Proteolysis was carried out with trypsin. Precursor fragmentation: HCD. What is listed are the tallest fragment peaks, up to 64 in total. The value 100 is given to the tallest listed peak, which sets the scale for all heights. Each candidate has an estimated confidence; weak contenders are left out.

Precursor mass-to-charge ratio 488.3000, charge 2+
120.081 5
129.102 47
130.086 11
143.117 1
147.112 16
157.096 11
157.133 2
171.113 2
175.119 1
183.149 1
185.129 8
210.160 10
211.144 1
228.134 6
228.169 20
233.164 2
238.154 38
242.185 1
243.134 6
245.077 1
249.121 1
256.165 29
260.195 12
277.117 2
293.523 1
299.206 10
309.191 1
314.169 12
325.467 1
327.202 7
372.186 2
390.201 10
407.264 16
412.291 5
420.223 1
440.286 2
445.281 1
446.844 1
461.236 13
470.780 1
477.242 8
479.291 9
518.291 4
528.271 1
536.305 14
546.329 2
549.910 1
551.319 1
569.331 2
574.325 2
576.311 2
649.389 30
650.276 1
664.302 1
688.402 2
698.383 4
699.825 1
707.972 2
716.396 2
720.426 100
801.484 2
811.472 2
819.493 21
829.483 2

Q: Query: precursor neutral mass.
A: M = (m/z − 1.00728) × 2 = 974.585 Da.

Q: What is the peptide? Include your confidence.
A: RVAIQ(deam)FLK [0.99]

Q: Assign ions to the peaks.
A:
720.426: y6
129.102: y1-H2O
649.389: y5
819.493: y7
407.264: y3
147.112: y1
536.305: y4
461.236: internal-AIQ(deam)F
314.169: internal-AIQ(deam)
260.195: y2
130.086: y1-NH3
390.201: internal-IQ(deam)F
479.291: p-H2O^2
185.129: internal-AI
243.134: internal-IQ(deam)
120.081: immonium F
518.291: y4-H2O
277.117: internal-Q(deam)F
157.133: internal-AI-CO
829.483: b7
171.113: internal-VA
811.472: b7-H2O
242.185: y2-H2O
143.117: internal-VA-CO
249.121: internal-Q(deam)F-CO

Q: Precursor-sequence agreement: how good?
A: A theoretical m/z of 488.3029 puts the error at -6.0 ppm.

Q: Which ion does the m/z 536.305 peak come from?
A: The signal at m/z 536.305 corresponds to y4, namely the last 4 residues (QFLK), charge 1+.